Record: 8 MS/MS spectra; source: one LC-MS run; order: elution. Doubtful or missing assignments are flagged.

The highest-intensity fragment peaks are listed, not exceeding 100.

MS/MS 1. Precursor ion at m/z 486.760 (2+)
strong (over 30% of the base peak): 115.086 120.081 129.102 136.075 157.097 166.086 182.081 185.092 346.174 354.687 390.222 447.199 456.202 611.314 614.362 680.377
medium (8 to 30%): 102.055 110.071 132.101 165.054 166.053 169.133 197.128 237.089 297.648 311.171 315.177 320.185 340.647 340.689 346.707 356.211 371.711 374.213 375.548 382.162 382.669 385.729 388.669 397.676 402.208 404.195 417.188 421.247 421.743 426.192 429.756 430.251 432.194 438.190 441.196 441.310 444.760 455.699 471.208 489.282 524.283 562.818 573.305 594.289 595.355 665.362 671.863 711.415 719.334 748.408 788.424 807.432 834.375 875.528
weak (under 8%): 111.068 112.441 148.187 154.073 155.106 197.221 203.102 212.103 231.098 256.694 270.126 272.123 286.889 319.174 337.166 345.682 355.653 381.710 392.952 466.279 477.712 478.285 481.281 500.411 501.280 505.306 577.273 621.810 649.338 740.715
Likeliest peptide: SPSKPNPVF
Chance of being right: 0.80
Could also be: none
Precursor neutral mass: 971.505 Da
Ion assignments: y1+ 166.086, y5+ 573.305, y7+ 788.424, b2+ 185.092, b3+ 272.123, b6+ 611.314, b7++ 354.687, b8+ 807.432, b6-NH3+ 594.289, b6-NH3++ 297.648, b7-H2O++ 345.682, b7-NH3++ 346.174, a2+ 157.097, int. NPV 311.171, int. PSKPN 524.283, Imm-F 120.081

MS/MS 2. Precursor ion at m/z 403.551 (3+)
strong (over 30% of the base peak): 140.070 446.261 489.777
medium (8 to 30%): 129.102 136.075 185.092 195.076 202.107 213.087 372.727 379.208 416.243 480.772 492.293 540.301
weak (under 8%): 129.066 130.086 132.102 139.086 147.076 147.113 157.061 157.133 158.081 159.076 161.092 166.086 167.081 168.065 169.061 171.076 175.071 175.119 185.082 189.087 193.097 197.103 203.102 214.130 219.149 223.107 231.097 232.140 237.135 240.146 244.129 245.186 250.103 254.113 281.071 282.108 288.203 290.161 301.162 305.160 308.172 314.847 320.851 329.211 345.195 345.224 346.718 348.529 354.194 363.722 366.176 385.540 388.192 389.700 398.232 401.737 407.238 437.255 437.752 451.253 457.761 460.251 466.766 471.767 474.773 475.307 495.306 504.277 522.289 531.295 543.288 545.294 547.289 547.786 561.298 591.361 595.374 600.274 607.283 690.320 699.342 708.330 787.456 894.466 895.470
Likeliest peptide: ETSSGRVLGRF
Chance of being right: 0.98
Could also be: none
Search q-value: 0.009
Precursor neutral mass: 1207.631 Da
Ion assignments: y1+ 166.086, y3+ 379.208, y4+ 492.293, y5+ 591.361, y8++ 446.261, y9++ 489.777, y10++ 540.301, b2+ 231.097, y2-NH3+ 305.160, y7-NH3+ 787.456, y8-H2O++ 437.255, y8-NH3++ 437.752, y9-H2O++ 480.772, y10-H2O++ 531.295, b2-H2O+ 213.087, b6-H2O+ 600.274, b7-H2O+ 699.342, a2+ 203.102, int. SS-CO 147.076, int. SS-H2O 157.061, int. TS-CO 161.092, int. TS-H2O 171.076, int. SS 175.071, int. TS 189.087, int. GR 214.130, int. SGR 301.162, int. SSGR 388.192

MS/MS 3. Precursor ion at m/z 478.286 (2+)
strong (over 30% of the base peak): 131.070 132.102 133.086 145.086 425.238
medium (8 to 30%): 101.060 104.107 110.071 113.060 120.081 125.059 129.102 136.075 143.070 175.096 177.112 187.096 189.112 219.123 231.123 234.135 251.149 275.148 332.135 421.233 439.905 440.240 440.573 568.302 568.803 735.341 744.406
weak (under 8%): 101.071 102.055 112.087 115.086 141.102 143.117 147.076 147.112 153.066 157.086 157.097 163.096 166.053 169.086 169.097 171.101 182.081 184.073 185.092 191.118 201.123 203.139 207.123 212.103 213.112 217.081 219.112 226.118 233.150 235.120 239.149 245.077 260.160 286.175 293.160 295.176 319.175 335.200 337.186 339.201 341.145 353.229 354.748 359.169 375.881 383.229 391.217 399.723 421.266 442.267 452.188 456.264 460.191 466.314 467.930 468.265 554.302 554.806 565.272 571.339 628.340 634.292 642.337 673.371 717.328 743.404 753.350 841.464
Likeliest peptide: no reliable match
Precursor neutral mass: 954.557 Da

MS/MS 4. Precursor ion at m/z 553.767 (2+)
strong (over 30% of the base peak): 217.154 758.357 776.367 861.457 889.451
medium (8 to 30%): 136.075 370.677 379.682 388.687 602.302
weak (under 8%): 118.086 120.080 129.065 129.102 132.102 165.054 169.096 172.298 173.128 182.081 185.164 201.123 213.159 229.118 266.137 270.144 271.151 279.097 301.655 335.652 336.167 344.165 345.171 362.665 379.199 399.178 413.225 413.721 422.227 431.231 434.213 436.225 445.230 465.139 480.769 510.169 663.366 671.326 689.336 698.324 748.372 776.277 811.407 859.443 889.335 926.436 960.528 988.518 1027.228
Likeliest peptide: unidentified
Precursor neutral mass: 1105.519 Da

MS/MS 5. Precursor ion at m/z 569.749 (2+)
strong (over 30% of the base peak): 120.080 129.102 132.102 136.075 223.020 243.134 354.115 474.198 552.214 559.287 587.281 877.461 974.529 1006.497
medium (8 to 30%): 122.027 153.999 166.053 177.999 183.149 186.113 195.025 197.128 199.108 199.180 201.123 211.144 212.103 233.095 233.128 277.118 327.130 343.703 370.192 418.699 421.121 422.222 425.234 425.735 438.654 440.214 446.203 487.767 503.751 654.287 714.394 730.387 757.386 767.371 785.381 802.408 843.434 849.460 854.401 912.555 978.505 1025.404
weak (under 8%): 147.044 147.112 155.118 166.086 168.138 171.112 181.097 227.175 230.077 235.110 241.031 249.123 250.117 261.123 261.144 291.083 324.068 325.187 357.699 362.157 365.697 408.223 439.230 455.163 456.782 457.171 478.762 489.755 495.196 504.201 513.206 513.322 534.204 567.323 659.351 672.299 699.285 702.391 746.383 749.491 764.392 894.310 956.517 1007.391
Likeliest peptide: no peptide assigned
Precursor neutral mass: 1137.483 Da

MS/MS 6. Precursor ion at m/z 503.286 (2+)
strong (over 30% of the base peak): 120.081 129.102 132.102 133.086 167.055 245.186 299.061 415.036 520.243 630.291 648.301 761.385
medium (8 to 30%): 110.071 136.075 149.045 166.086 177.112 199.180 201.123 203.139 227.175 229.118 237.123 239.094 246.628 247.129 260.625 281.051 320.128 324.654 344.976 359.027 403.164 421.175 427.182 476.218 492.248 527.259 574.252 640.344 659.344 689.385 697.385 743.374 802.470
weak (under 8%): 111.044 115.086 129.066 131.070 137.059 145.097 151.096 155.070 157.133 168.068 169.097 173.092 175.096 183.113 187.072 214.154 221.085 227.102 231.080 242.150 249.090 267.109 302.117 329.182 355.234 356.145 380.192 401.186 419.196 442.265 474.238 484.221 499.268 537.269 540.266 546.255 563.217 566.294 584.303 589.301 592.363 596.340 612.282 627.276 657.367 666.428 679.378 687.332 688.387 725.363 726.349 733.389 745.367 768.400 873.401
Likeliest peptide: TAM(ox)TVQILL
Chance of being right: 0.98
Could also be: none
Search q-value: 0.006
Precursor neutral mass: 1004.557 Da
Ion assignments: y1+ 132.102, y2+ 245.186, b2+ 173.092, b3+ 320.128, b4+ 421.175, b5+ 520.243, b6+ 648.301, b7+ 761.385, y2-H2O+ 227.175, b3-H2O+ 302.117, b4-H2O+ 403.164, b6-CH4SO+ 584.303, b6-H2O+ 630.291, b7-CH4SO+ 697.385, b7-H2O+ 743.374, a2+ 145.097, a5+ 492.248, a7+ 733.389, int. TVQ 329.182, int. QIL 355.234, int. AM(ox)TV 419.196, int. TVQI 442.265, int. M(ox)TVQ 476.218

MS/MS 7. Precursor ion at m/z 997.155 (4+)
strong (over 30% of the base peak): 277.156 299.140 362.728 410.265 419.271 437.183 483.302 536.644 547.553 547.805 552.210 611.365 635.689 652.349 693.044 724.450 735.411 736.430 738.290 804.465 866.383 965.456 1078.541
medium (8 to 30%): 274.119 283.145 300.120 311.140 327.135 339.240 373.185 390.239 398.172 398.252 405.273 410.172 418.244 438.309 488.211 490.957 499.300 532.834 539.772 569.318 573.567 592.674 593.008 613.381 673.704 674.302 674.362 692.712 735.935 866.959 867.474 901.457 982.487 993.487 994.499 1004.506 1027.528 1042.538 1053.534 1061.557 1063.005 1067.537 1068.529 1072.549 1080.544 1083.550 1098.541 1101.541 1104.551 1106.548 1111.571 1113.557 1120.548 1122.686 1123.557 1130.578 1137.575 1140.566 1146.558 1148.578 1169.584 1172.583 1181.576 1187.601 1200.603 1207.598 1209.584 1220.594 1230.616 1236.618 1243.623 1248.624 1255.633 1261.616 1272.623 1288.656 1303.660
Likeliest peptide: no peptide assigned
Precursor neutral mass: 3984.591 Da

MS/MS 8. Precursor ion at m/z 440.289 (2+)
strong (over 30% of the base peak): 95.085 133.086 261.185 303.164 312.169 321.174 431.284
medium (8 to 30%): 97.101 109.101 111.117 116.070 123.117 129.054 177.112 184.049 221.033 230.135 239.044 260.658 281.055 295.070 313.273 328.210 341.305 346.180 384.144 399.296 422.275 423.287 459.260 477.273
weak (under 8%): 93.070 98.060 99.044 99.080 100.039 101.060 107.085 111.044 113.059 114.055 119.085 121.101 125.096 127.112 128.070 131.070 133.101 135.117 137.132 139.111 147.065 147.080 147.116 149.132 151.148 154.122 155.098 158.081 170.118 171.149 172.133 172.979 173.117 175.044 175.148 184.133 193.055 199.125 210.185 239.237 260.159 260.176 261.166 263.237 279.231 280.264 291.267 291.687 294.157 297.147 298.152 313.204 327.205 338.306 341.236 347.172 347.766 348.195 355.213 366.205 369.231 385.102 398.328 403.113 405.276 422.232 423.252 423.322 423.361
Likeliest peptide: unassigned
Precursor neutral mass: 878.563 Da

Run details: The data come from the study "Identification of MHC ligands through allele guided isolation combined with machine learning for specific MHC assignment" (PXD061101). The biological source of the sample is Homo sapiens. Conditions of this sample: strain: LP-1; material: cell line MHC class I immunopeptides; extract: sequential acetonitrile elution (mix). Keep in mind that nobody digested this sample with a protease before measuring it. Fragmentation by HCD; spectra measured on Q Exactive.